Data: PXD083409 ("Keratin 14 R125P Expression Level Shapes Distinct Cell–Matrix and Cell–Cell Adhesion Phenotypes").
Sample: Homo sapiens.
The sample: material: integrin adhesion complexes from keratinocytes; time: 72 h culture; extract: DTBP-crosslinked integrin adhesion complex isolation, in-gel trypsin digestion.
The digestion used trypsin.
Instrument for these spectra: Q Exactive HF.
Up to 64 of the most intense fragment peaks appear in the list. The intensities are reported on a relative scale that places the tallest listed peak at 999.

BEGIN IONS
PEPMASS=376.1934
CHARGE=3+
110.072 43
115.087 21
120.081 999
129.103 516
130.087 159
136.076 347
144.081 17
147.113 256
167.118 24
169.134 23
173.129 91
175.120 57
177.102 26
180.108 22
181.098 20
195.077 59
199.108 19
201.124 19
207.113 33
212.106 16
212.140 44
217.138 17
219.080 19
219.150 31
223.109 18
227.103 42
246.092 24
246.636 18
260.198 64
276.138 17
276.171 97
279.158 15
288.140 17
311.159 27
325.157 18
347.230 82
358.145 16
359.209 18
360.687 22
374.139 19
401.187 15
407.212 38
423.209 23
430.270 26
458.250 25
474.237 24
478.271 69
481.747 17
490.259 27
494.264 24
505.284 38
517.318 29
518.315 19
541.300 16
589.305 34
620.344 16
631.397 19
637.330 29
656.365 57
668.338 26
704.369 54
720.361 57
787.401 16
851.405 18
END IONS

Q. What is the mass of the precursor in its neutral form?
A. 1125.558 Da. Working: subtract the proton mass 1.00728 from the m/z, then multiply by 3.

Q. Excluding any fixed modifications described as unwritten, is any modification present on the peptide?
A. Yes, this peptide has oxidation on M3.

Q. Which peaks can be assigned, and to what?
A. 147.113 y1 | 260.198 y2 | 347.230 y3 | 478.271 y4 | 704.369 y6 | 851.405 y7 | 490.259 y8(2+) | 276.171 b2 | 423.209 b3 | 212.106 b3(2+) | 325.157 b5(2+) | 129.103 y1-H2O | 130.087 y1-NH3 | 589.305 y5-H2O | 787.401 y7-CH4SO | 481.747 y8-NH3(2+) | 359.209 b3-CH4SO | 173.129 internal-SI-CO | 199.108 internal-PE-CO | 201.124 internal-SI | 219.080 internal-MS | 227.103 internal-PE | 276.138 internal-KM[+15.9949] | 358.145 internal-PEM | 374.139 internal-M[+15.9949]PE | 120.081 imm(F)

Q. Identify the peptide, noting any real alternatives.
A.
1) FKM[+15.9949]PEMSIK	probable

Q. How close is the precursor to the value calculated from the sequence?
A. m/z calculated: 376.1927. Resulting error: +1.9 ppm.

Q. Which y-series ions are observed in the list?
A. y1, y2, y3, y4, y6, y7 and y8.